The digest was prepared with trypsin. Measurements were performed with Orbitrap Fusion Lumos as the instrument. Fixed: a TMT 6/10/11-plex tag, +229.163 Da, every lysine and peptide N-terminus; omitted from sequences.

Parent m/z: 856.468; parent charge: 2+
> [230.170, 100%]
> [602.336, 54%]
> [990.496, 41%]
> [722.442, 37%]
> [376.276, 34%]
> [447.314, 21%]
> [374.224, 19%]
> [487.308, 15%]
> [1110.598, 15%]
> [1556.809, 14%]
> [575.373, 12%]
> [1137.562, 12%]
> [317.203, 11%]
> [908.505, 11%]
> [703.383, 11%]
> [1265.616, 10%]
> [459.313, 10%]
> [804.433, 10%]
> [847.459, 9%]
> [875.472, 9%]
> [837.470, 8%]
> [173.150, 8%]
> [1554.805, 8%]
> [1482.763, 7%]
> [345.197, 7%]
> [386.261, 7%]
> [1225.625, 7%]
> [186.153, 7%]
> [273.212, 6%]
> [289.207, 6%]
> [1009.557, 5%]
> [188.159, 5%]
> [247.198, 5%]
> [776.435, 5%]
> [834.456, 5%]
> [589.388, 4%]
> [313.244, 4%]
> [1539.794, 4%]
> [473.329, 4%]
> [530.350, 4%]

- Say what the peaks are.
  376.276 y1, 447.314 y2, 575.373 y3, 722.442 y4, 837.470 y5, 908.505 y6, 1009.557 y7, 1110.598 y8, 1225.625 y9, 317.203 b1, 374.224 b2, 487.308 b3, 602.336 b4, 703.383 b5, 804.433 b6, 875.472 b7, 990.496 b8, 1137.562 b9, 1265.616 b10, 289.207 a1, 459.313 a3, 776.435 a6, 847.459 precursor-H2O^2+, 230.170 cleaved tag

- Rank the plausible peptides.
  SGIDTTADFQAK
Certainty: confident, 99%